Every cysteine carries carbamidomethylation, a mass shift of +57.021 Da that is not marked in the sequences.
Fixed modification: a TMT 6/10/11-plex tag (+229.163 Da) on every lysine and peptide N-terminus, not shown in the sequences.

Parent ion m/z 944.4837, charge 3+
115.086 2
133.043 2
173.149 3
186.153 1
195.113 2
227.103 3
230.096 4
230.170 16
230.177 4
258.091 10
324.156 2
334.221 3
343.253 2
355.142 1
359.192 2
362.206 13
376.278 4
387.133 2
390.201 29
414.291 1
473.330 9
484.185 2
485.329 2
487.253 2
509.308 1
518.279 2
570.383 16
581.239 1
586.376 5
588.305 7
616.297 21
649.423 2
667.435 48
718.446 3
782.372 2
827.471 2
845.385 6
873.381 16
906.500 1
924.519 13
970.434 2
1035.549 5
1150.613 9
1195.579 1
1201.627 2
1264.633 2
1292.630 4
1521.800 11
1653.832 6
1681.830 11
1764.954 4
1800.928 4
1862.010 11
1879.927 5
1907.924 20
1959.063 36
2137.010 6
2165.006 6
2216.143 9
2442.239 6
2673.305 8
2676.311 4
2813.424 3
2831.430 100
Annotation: immonium C(cam) (133.043), int(PP) (195.113), int(PE) (227.103), int(PC-28) (230.096), cleaved tag (230.170), int(PC) (258.091), int(PEP) (324.156), y4^2 (334.221), int(PCP) (355.142), a1 (362.206), y1 (376.278), int(EPC) (387.133), b1 (390.201), y2 (473.330), int(PEPC) (484.185), b2 (487.253), y7-18^2 (518.279), y3 (570.383), int(PEPCP) (581.239), a3 (588.305), b3 (616.297), y4-18 (649.423), y4 (667.435), y5 (827.471), a5 (845.385), b5 (873.381), y6 (924.519), b6 (970.434), y7-18 (1035.549), y8 (1150.613), y9-18 (1292.630), b9 (1521.800), a10 (1653.832), b10 (1681.830), y11 (1764.954), y12 (1862.010), a12 (1879.927), b12 (1907.924), y13 (1959.063), a14 (2137.010), b14 (2165.006), y15 (2216.143), y17 (2442.239), precursor (2831.430)
Top hit: CPEPCPPPKCPEPCPPPK
Conf.: near certain
Mass error: +1.6 ppm | Backbone bonds with an ion: 14 of 17 | Observed mass: 2830.429 Da | Residues the ladder does not order: P4-C5, P8-K9, P11-E12

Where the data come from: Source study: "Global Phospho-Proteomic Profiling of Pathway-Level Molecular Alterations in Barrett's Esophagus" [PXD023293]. The sample was obtained from Homo sapiens. Recorded for this sample: material: esophageal biopsy; multiplexed: Barrett's esophagus, paired adjacent normal and non-Barrett's control biopsies. Cleaved with trypsin. MS instrument: Q Exactive HF-X. The peak lists were processed by MaxQuant, which moves fragments of known charge to their 1+ m/z.